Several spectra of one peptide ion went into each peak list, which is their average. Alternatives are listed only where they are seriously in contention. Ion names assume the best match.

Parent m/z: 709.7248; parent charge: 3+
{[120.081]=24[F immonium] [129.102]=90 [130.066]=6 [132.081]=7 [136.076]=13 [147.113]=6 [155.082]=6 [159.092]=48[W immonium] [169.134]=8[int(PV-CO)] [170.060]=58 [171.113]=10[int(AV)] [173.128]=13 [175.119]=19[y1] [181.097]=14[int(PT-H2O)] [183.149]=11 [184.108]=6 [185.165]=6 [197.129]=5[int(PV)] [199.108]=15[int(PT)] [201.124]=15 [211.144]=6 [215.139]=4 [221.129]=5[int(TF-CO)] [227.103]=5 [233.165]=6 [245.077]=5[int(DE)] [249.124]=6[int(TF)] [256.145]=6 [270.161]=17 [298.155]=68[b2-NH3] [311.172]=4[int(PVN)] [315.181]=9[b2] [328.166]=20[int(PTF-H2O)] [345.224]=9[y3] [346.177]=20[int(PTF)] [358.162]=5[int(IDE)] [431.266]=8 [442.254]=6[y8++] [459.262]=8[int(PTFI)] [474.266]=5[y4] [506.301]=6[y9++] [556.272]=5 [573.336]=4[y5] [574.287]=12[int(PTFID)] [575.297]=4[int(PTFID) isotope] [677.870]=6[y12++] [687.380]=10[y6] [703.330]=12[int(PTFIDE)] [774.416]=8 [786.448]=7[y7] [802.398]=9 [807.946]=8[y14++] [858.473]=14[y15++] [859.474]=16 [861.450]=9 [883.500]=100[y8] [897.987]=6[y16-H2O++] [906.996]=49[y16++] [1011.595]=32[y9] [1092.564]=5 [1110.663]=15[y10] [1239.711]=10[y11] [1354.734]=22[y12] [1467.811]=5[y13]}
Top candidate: WKPTFIDEVKPVNVEAVR (confidence 99%)
Calculated monoisotopic mass: 2126.1524 Da
Share of listed intensity explained: 65%
Bonds covered: 15 of 17
From protein: Modulator of FtsH protease HflK (hflK, P0ABC7)
Residues: 124-141

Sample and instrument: In terms of species, the sample is from Escherichia coli. The technique used to fragment the peptides was HCD.